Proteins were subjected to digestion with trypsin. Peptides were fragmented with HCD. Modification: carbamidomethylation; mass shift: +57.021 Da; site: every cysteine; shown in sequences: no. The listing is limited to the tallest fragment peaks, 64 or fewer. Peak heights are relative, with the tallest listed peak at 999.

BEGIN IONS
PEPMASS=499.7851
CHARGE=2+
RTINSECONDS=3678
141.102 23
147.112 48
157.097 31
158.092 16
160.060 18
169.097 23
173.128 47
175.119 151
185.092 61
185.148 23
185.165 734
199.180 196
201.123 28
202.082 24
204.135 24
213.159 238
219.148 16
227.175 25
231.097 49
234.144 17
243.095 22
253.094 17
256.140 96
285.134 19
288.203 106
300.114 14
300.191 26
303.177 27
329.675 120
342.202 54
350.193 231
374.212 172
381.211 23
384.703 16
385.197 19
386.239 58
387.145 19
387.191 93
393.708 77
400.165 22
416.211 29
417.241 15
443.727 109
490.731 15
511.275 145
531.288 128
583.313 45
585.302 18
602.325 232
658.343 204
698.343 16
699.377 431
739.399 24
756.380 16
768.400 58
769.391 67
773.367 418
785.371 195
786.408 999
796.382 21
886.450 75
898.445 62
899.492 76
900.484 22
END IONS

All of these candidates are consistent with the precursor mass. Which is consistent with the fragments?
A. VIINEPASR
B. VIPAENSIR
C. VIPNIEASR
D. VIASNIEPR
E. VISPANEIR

Result: E, VISPANEIR.

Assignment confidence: very high, 99%
Annotated peaks: {"141.10": "internal PA-CO", "157.10": "internal SP-CO", "158.09": "y1-NH3", "169.10": "internal PA", "173.13": "internal IS-CO", "175.12": "y1", "185.09": "internal SP", "185.17": "a2", "201.12": "internal IS", "213.16": "b2", "288.20": "y2", "300.19": "b3", "350.19": "y6²⁺", "384.70": "y7-H2O²⁺", "385.20": "y7-NH3²⁺", "393.71": "y7²⁺", "417.24": "y3", "531.29": "y4", "585.30": "y5-NH3", "602.33": "y5", "699.38": "y6", "768.40": "y7-H2O", "786.41": "y7", "899.49": "y8"}